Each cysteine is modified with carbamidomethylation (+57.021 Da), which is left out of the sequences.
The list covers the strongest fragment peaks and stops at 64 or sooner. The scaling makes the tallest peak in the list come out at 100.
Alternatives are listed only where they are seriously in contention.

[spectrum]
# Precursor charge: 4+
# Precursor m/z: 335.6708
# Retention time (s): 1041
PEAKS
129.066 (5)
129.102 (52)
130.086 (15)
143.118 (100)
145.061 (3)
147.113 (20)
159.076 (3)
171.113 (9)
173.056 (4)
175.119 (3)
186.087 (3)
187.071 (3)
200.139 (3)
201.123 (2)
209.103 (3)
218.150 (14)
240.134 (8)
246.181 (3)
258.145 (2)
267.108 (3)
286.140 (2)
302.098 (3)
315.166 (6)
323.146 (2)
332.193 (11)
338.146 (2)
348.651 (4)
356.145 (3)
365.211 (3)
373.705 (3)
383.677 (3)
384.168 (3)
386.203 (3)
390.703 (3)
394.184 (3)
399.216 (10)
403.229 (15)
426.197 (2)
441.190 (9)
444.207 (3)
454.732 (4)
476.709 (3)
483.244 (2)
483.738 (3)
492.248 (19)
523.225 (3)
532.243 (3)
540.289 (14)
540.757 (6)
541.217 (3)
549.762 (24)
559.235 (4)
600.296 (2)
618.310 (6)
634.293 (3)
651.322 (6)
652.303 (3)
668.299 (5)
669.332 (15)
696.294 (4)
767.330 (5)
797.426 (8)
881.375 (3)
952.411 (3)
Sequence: AGIDGEKEHANAK
How sure: 0.99
Precursor error: +1.0 ppm | Intensity explained: 83% | Cleavages seen: 10 of 12
What each peak is:
y1: 147.113
y2: 218.150
y3: 332.193
y4: 403.229
y5: 540.289
y6: 669.332
y7: 797.426
y7++: 399.216
y9++: 492.248
y10++: 549.762
b2: 129.066
y1-H2O: 129.102
y1-NH3: 130.086
y2-H2O: 200.139
y2-NH3: 201.123
y3-NH3: 315.166
y4-NH3: 386.203
y6-H2O: 651.322
y6-NH3: 652.303
y7-NH3++: 390.703
y8-H2O++: 454.732
y9-H2O++: 483.244
y9-NH3++: 483.738
y10-H2O++: 540.757
int(GI-CO): 143.118
int(DG-CO): 145.061
int(GE-CO): 159.076
int(GI): 171.113
int(DG): 173.056
int(AN): 186.087
int(GE): 187.071
int(HA): 209.103
int(EK-H2O): 240.134
int(EK): 258.145
int(EH): 267.108
int(GID): 286.140
int(DGE): 302.098
int(HAN): 323.146
int(EHA): 338.146
int(HANA): 394.184
int(GEKE): 444.207

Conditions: Sample origin: Homo sapiens. Method used for fragmentation: HCD.